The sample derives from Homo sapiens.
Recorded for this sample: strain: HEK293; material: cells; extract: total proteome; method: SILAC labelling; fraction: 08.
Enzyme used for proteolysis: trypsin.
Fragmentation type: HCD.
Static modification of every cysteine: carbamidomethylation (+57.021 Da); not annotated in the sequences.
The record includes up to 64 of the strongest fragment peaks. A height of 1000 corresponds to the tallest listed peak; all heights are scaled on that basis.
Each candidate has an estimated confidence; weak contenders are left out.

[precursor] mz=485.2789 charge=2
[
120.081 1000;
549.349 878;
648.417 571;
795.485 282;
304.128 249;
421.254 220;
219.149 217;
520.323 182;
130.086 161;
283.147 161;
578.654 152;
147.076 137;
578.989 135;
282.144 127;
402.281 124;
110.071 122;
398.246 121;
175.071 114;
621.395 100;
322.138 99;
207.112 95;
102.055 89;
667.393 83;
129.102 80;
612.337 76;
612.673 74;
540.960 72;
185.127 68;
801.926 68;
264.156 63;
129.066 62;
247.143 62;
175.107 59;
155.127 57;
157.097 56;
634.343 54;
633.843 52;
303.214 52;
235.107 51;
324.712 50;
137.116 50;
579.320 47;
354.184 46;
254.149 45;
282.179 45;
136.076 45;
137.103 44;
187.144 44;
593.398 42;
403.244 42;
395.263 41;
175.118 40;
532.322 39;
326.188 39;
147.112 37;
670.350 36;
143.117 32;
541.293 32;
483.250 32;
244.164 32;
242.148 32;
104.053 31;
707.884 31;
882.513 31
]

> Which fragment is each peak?
F immonium	120.081
y1-18	129.102
y1-17	130.086
a2	147.076
y1	147.112
b2	175.071
SF-28 internal	207.112
FV-28 internal	219.149
SF internal	235.107
FV internal	247.143
y2	303.214
b3-18	304.128
b3	322.138
y5^2+	324.712
y6^2+	398.246
y3	402.281
FVR internal	403.244
y4-17	532.322
y4	549.349
y5	648.417
y6	795.485
y7	882.513

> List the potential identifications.
SSFVFVRK
Match probability: 99%